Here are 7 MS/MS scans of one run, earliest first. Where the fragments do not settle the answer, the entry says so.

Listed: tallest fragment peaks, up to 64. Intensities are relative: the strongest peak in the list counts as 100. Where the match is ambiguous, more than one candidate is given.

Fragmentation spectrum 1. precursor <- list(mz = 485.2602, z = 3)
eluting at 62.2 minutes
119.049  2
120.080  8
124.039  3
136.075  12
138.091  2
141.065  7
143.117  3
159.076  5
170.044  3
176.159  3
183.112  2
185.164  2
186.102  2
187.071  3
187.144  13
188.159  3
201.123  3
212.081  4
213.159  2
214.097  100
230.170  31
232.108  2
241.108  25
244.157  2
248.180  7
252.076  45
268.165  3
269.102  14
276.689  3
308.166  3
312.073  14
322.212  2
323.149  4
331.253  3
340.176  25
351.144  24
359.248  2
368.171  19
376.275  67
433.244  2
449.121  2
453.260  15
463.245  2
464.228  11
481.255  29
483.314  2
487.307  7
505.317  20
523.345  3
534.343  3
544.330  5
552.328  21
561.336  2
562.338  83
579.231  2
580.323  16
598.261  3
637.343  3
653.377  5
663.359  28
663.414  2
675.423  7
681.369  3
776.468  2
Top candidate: [+42.0106]-THM[+15.9949]ITHIGEK[+229.1629] [confident]
Modifications: acetylation on the N-terminus, oxidation on M3 and a TMT 6/10/11-plex tag on K10; Chemical formula: C60[13C]4H105N16[15N]O19S; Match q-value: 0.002; Taxon: Homo sapiens
Matched peaks:
119.049  2 [none]
120.080  8 [none]
124.039  3 [none]
136.075  12 [none]
138.091  2 [none]
141.065  7 [b2²⁺]
143.117  3 [none]
159.076  5 [none]
170.044  3 [none]
176.159  3 [none]
183.112  2 [none]
185.164  2 [none]
186.102  2 [none]
187.071  3 [none]
187.144  13 [none]
188.159  3 [none]
201.123  3 [none]
212.081  4 [none]
213.159  2 [none]
214.097  100 [none]
230.170  31 [tag ion]
232.108  2 [none]
241.108  25 [none]
244.157  2 [y2-H2O²⁺]
248.180  7 [none]
252.076  45 [none]
268.165  3 [none]
269.102  14 [none]
276.689  3 [none]
308.166  3 [none]
312.073  14 [none]
322.212  2 [none]
323.149  4 [none]
331.253  3 [none]
340.176  25 [none]
351.144  24 [none]
359.248  2 [y1-NH3]
368.171  19 [none]
376.275  67 [y1]
433.244  2 [none]
449.121  2 [none]
453.260  15 [none]
463.245  2 [none]
464.228  11 [none]
481.255  29 [none]
483.314  2 [none]
487.307  7 [y2-H2O]
505.317  20 [y2]
523.345  3 [none]
534.343  3 [none]
544.330  5 [y3-H2O]
552.328  21 [none]
561.336  2 [none]
562.338  83 [y3]
579.231  2 [none]
580.323  16 [none]
598.261  3 [none]
637.343  3 [none]
653.377  5 [none]
663.359  28 [none]
663.414  2 [none]
675.423  7 [y4]
681.369  3 [none]
776.468  2 [none]

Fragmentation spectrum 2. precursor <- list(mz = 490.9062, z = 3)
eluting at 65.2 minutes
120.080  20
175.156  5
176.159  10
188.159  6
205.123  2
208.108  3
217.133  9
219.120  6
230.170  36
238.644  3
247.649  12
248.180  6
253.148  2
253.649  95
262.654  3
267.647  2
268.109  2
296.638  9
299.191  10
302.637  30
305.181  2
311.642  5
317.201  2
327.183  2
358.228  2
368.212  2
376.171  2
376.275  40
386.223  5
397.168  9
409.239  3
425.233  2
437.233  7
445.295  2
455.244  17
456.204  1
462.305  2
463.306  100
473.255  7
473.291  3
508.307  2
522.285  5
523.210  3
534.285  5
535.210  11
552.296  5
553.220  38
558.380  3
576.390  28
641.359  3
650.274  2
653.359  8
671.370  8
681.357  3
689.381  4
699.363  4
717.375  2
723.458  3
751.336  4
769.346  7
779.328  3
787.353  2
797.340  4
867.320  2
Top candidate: [+229.1629]-SS[+79.9663]S[+79.9663]PFLSK[+229.1629] [tentative]; else [+229.1629]-S[+79.9663]SS[+79.9663]PFLSK[+229.1629] [tentative]
Taxon: Homo sapiens
Matched peaks (first sequence):
120.080  20 [F immonium]
175.156  5 [none]
176.159  10 [none]
188.159  6 [none]
205.123  2 [none]
208.108  3 [none]
217.133  9 [none]
219.120  6 [none]
230.170  36 [tag ion]
238.644  3 [none]
247.649  12 [none]
248.180  6 [none]
253.148  2 [none]
253.649  95 [none]
262.654  3 [none]
267.647  2 [none]
268.109  2 [none]
296.638  9 [none]
299.191  10 [none]
302.637  30 [none]
305.181  2 [none]
311.642  5 [none]
317.201  2 [b1]
327.183  2 [none]
358.228  2 [none]
368.212  2 [none]
376.171  2 [none]
376.275  40 [y1]
386.223  5 [b2-H3PO4]
397.168  9 [none]
409.239  3 [none]
425.233  2 [none]
437.233  7 [none]
445.295  2 [y2-H2O]
455.244  17 [none]
456.204  1 [a2]
462.305  2 [none]
463.306  100 [y2]
473.255  7 [none]
473.291  3 [none]
508.307  2 [none]
522.285  5 [none]
523.210  3 [none]
534.285  5 [none]
535.210  11 [none]
552.296  5 [none]
553.220  38 [b3-H3PO4]
558.380  3 [y3-H2O]
576.390  28 [y3]
641.359  3 [none]
650.274  2 [b4-H3PO4]
653.359  8 [none]
671.370  8 [none]
681.357  3 [none]
689.381  4 [none]
699.363  4 [none]
717.375  2 [none]
723.458  3 [y4]
751.336  4 [none]
769.346  7 [none]
779.328  3 [none]
787.353  2 [none]
797.340  4 [b5-H3PO4]
867.320  2 [none]

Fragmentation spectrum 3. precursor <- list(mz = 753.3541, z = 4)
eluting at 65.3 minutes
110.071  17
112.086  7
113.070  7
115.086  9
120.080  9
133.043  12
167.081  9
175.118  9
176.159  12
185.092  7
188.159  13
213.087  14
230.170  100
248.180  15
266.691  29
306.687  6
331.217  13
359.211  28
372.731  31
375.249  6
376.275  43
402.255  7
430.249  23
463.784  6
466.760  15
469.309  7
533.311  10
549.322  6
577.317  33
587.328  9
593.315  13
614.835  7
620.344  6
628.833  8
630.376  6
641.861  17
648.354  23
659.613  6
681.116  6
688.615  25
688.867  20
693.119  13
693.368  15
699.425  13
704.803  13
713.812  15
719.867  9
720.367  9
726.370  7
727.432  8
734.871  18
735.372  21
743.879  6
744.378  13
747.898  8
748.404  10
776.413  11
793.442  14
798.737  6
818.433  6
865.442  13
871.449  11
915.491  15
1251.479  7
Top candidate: [+229.1629]-EAFAQRPSS[+79.9663]APDLM[+15.9949]C[+57.0215]LS[+79.9663]PDRK[+229.1629] [leaning]; else [+229.1629]-EAFAQRPS[+79.9663]SAPDLM[+15.9949]C[+57.0215]LS[+79.9663]PDRK[+229.1629] [doubtful]
Taxon: Homo sapiens
Matched peaks (first sequence):
110.071  17 [none]
112.086  7 [R-NH3 immonium]
113.070  7 [none]
115.086  9 [none]
120.080  9 [F immonium]
133.043  12 [C(cam) immonium]
167.081  9 [none]
175.118  9 [none]
176.159  12 [none]
185.092  7 [none]
188.159  13 [none]
213.087  14 [none]
230.170  100 [tag ion]
248.180  15 [none]
266.691  29 [y2²⁺]
306.687  6 [none]
331.217  13 [a1]
359.211  28 [b1]
372.731  31 [y4²⁺]
375.249  6 [none]
376.275  43 [y1]
402.255  7 [a2]
430.249  23 [b2]
463.784  6 [y6-H3PO4²⁺]
466.760  15 [b6²⁺]
469.309  7 [none]
533.311  10 [none]
549.322  6 [a3]
577.317  33 [b3]
587.328  9 [none]
593.315  13 [b9-H3PO4²⁺]
614.835  7 [none]
620.344  6 [none]
628.833  8 [b10-H3PO4²⁺]
630.376  6 [y3-NH3]
641.861  17 [none]
648.354  23 [b4]
659.613  6 [none]
681.116  6 [none]
688.615  25 [none]
688.867  20 [none]
693.119  13 [none]
693.368  15 [none]
699.425  13 [none]
704.803  13 [none]
713.812  15 [none]
719.867  9 [none]
720.367  9 [none]
726.370  7 [none]
727.432  8 [y4-NH3]
734.871  18 [b12-H3PO4²⁺]
735.372  21 [b12-H3PO4²⁺ iso1]
743.879  6 [none]
744.378  13 [none]
747.898  8 [none]
748.404  10 [none]
776.413  11 [b5]
793.442  14 [none]
798.737  6 [none]
818.433  6 [none]
865.442  13 [none]
871.449  11 [none]
915.491  15 [b6-NH3]
1251.479  7 [none]

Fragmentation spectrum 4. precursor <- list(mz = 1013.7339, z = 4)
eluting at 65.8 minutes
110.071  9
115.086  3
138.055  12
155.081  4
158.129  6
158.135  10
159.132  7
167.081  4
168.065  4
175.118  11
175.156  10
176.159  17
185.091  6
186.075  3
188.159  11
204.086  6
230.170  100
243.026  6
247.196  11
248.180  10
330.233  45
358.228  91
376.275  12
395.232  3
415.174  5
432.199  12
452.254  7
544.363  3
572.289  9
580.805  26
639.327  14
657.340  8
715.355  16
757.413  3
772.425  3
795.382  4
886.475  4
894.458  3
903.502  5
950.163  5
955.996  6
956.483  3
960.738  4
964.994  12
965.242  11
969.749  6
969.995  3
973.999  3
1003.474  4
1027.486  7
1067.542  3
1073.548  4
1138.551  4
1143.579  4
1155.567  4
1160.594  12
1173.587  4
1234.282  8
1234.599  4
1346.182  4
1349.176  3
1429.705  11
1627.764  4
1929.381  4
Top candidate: [+229.1629]-QPSDS[+79.9663]SVDK[+229.1629]FVLRDEAT[+79.9663]EPGDQENK[+229.1629]PC[+57.0215]R [tentative]; else [+229.1629]-QPSDSS[+79.9663]VDK[+229.1629]FVLRDEAT[+79.9663]EPGDQENK[+229.1629]PC[+57.0215]R [doubtful]; else [+229.1629]-QPSDS[+79.9663]S[+79.9663]VDK[+229.1629]FVLRDEATEPGDQENK[+229.1629]PC[+57.0215]R [doubtful]
Taxon: Homo sapiens
Matched peaks (first sequence):
110.071  9 [none]
115.086  3 [none]
138.055  12 [none]
155.081  4 [int PG]
158.129  6 [none]
158.135  10 [none]
159.132  7 [none]
167.081  4 [int PS-H2O]
168.065  4 [none]
175.118  11 [y1]
175.156  10 [none]
176.159  17 [none]
185.091  6 [int PS]
186.075  3 [none]
188.159  11 [none]
204.086  6 [none]
230.170  100 [tag ion]
243.026  6 [none]
247.196  11 [none]
248.180  10 [none]
330.233  45 [a1]
358.228  91 [b1]
376.275  12 [none]
395.232  3 [y4²⁺]
415.174  5 [y3-NH3]
432.199  12 [y3]
452.254  7 [y5²⁺]
544.363  3 [none]
572.289  9 [y7-NH3²⁺]
580.805  26 [y7²⁺]
639.327  14 [b4-H2O]
657.340  8 [b4]
715.355  16 [y10²⁺]
757.413  3 [none]
772.425  3 [y4-NH3]
795.382  4 [none]
886.475  4 [y5-NH3]
894.458  3 [none]
903.502  5 [y5]
950.163  5 [none]
955.996  6 [none]
956.483  3 [none]
960.738  4 [none]
964.994  12 [none]
965.242  11 [none]
969.749  6 [none]
969.995  3 [none]
973.999  3 [none]
1003.474  4 [none]
1027.486  7 [b8-H3PO4]
1067.542  3 [none]
1073.548  4 [none]
1138.551  4 [none]
1143.579  4 [y7-NH3]
1155.567  4 [none]
1160.594  12 [y7]
1173.587  4 [none]
1234.282  8 [none]
1234.599  4 [none]
1346.182  4 [none]
1349.176  3 [none]
1429.705  11 [y10]
1627.764  4 [none]
1929.381  4 [none]

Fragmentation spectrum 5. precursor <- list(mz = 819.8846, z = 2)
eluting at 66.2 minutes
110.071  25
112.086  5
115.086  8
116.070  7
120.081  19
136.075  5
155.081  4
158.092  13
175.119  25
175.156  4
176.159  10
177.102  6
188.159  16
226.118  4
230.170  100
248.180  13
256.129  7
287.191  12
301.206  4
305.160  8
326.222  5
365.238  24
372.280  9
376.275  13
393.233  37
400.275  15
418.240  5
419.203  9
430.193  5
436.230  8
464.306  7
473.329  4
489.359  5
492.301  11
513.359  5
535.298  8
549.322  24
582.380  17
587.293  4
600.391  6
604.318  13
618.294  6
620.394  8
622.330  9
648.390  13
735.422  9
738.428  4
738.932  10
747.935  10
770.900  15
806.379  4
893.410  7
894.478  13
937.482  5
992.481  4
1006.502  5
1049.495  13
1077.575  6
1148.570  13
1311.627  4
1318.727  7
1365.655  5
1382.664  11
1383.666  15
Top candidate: [+229.1629]-YVGVSSDS[+79.9663]VGGFR [fairly confident]
Modifications: a TMT 6/10/11-plex tag on the N-terminus and phosphorylation on S8; Chemical formula: C66[13C]4H109N17[15N]O25P; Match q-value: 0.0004; Taxon: Homo sapiens
Matched peaks:
110.071  25 [none]
112.086  5 [R-NH3 immonium]
115.086  8 [none]
116.070  7 [none]
120.081  19 [F immonium]
136.075  5 [Y immonium]
155.081  4 [none]
158.092  13 [y1-NH3]
175.119  25 [y1]
175.156  4 [none]
176.159  10 [none]
177.102  6 [none]
188.159  16 [none]
226.118  4 [none]
230.170  100 [tag ion]
248.180  13 [none]
256.129  7 [none]
287.191  12 [none]
301.206  4 [none]
305.160  8 [y2-NH3]
326.222  5 [none]
365.238  24 [a1]
372.280  9 [none]
376.275  13 [none]
393.233  37 [b1]
400.275  15 [none]
418.240  5 [none]
419.203  9 [y4-NH3]
430.193  5 [none]
436.230  8 [y4]
464.306  7 [a2]
473.329  4 [none]
489.359  5 [none]
492.301  11 [b2]
513.359  5 [none]
535.298  8 [y5]
549.322  24 [b3]
582.380  17 [none]
587.293  4 [none]
600.391  6 [none]
604.318  13 [y6-H3PO4]
618.294  6 [none]
620.394  8 [a4]
622.330  9 [none]
648.390  13 [b4]
735.422  9 [b5]
738.428  4 [none]
738.932  10 [none]
747.935  10 [none]
770.900  15 [p-H3PO4²⁺]
806.379  4 [y8-H3PO4]
893.410  7 [y9-H3PO4]
894.478  13 [none]
937.482  5 [b7]
992.481  4 [y10-H3PO4]
1006.502  5 [b8-H3PO4]
1049.495  13 [y11-H3PO4]
1077.575  6 [none]
1148.570  13 [y12-H3PO4]
1311.627  4 [none]
1318.727  7 [none]
1365.655  5 [none]
1382.664  11 [none]
1383.666  15 [none]

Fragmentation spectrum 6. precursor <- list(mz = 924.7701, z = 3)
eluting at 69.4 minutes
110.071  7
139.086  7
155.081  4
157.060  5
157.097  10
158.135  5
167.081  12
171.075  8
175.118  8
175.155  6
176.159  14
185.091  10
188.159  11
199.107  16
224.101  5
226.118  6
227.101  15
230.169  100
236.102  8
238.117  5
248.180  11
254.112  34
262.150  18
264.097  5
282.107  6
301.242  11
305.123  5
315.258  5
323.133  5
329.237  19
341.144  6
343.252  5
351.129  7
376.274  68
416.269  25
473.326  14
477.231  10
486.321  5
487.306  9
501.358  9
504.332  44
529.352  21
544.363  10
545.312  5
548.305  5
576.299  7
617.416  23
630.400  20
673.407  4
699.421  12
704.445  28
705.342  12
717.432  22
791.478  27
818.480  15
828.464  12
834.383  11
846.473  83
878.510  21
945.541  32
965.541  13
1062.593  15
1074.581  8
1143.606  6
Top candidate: [+229.1629]-VSITSEVES[+79.9663]TSNS[+79.9663]PSSSSLQK[+229.1629] [tentative]; else [+229.1629]-VSITSEVESTS[+79.9663]NS[+79.9663]PSSSSLQK[+229.1629] [doubtful]; else [+229.1629]-VSITSEVEST[+79.9663]SNS[+79.9663]PSSSSLQK[+229.1629] [doubtful]; else [+229.1629]-VSITSEVES[+79.9663]TS[+79.9663]NSPSSSSLQK[+229.1629] [doubtful]
Taxon: Homo sapiens
Matched peaks (first sequence):
110.071  7 [none]
139.086  7 [none]
155.081  4 [none]
157.060  5 [none]
157.097  10 [int PS-CO]
158.135  5 [none]
167.081  12 [int PS-H2O]
171.075  8 [none]
175.118  8 [none]
175.155  6 [none]
176.159  14 [none]
185.091  10 [int PS]
188.159  11 [none]
199.107  16 [none]
224.101  5 [none]
226.118  6 [none]
227.101  15 [none]
230.169  100 [tag ion]
236.102  8 [none]
238.117  5 [none]
248.180  11 [none]
254.112  34 [none]
262.150  18 [none]
264.097  5 [none]
282.107  6 [none]
301.242  11 [a1]
305.123  5 [none]
315.258  5 [none]
323.133  5 [none]
329.237  19 [b1]
341.144  6 [none]
343.252  5 [none]
351.129  7 [none]
376.274  68 [y1]
416.269  25 [b2]
473.326  14 [none]
477.231  10 [none]
486.321  5 [y2-H2O]
487.306  9 [y2-NH3]
501.358  9 [a3]
504.332  44 [y2]
529.352  21 [b3]
544.363  10 [none]
545.312  5 [none]
548.305  5 [none]
576.299  7 [none]
617.416  23 [y3]
630.400  20 [b4]
673.407  4 [none]
699.421  12 [b5-H2O]
704.445  28 [y4]
705.342  12 [none]
717.432  22 [b5]
791.478  27 [y5]
818.480  15 [a6]
828.464  12 [b6-H2O]
834.383  11 [none]
846.473  83 [b6]
878.510  21 [y6]
945.541  32 [b7]
965.541  13 [y7]
1062.593  15 [y8]
1074.581  8 [b8]
1143.606  6 [b9-H3PO4]

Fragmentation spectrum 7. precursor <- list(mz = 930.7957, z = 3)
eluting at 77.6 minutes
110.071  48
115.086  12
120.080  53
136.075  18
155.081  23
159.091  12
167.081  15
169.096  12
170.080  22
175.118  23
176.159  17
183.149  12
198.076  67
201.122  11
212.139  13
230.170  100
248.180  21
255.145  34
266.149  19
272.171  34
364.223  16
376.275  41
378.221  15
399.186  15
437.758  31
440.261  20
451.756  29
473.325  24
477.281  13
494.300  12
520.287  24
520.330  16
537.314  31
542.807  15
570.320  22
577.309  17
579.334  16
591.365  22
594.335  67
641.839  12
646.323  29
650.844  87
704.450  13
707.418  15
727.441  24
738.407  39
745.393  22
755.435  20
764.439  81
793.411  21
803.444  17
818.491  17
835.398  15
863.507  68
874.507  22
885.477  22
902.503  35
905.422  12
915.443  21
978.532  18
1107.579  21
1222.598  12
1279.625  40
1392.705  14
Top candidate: [+229.1629]-RNSPAFLS[+79.9663]TDLGDEDVGLGPPAPR [fairly confident]; else [+229.1629]-RNSPAFLST[+79.9663]DLGDEDVGLGPPAPR [doubtful]
Modifications: a TMT 6/10/11-plex tag on the N-terminus and phosphorylation on S8; Chemical formula: C115[13C]4H190N32[15N]O42P; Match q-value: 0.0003; Taxon: Homo sapiens
Matched peaks (first sequence):
110.071  48 [none]
115.086  12 [none]
120.080  53 [F immonium]
136.075  18 [none]
155.081  23 [int GP]
159.091  12 [none]
167.081  15 [none]
169.096  12 [int PA]
170.080  22 [none]
175.118  23 [y1]
176.159  17 [none]
183.149  12 [none]
198.076  67 [none]
201.122  11 [none]
212.139  13 [none]
230.170  100 [tag ion]
248.180  21 [none]
255.145  34 [y2-NH3]
266.149  19 [int PPA]
272.171  34 [y2]
364.223  16 [none]
376.275  41 [none]
378.221  15 [b5²⁺]
399.186  15 [none]
437.758  31 [none]
440.261  20 [y4]
451.756  29 [b6²⁺]
473.325  24 [none]
477.281  13 [none]
494.300  12 [none]
520.287  24 [y5-NH3]
520.330  16 [none]
537.314  31 [y5]
542.807  15 [b8-H3PO4²⁺]
570.320  22 [b3-NH3]
577.309  17 [y6-NH3]
579.334  16 [none]
591.365  22 [none]
594.335  67 [y6]
641.839  12 [none]
646.323  29 [none]
650.844  87 [b10-H3PO4²⁺]
704.450  13 [none]
707.418  15 [y7]
727.441  24 [a5]
738.407  39 [b5-NH3]
745.393  22 [none]
755.435  20 [b5]
764.439  81 [y8]
793.411  21 [b13-H3PO4²⁺]
803.444  17 [none]
818.491  17 [none]
835.398  15 [none]
863.507  68 [y9]
874.507  22 [a6]
885.477  22 [b6-NH3]
902.503  35 [b6]
905.422  12 [none]
915.443  21 [b15-H3PO4²⁺]
978.532  18 [y10]
1107.579  21 [y11]
1222.598  12 [y12]
1279.625  40 [y13]
1392.705  14 [y14]

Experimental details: Sample species: Homo sapiens. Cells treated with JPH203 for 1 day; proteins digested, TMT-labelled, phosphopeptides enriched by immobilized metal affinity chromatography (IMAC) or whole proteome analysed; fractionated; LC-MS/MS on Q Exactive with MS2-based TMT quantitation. Enzymatic digestion was performed using trypsin. Instrument: Q Exactive.